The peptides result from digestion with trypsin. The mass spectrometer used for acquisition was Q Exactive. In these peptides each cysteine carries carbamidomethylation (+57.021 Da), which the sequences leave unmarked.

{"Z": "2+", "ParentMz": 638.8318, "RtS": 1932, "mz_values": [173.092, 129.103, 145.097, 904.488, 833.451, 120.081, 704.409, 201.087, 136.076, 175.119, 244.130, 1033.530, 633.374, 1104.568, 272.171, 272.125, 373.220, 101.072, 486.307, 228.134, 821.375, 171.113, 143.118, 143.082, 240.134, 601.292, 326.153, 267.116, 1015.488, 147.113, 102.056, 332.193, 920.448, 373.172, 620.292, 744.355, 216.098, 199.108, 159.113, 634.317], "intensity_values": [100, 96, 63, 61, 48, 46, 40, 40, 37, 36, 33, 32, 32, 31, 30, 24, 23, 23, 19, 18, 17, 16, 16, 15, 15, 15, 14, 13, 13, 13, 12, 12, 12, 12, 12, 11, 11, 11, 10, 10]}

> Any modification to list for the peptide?
No, none.

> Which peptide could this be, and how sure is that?
TAAEAEAFLTPR [secure]

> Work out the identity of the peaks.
[(102.06, "immonium E"), (120.08, "immonium F"), (143.08, "int AA"), (145.10, "a2+"), (171.11, "int TP-CO"), (173.09, "b2+"), (175.12, "y1+"), (199.11, "int TP"), (201.09, "int AE"), (244.13, "b3+"), (272.13, "int AAE"), (272.17, "y2+"), (373.17, "b4+"), (373.22, "y3+"), (486.31, "y4+"), (633.37, "y5+"), (704.41, "y6+"), (833.45, "y7+"), (904.49, "y8+"), (1033.53, "y9+"), (1104.57, "y10+")]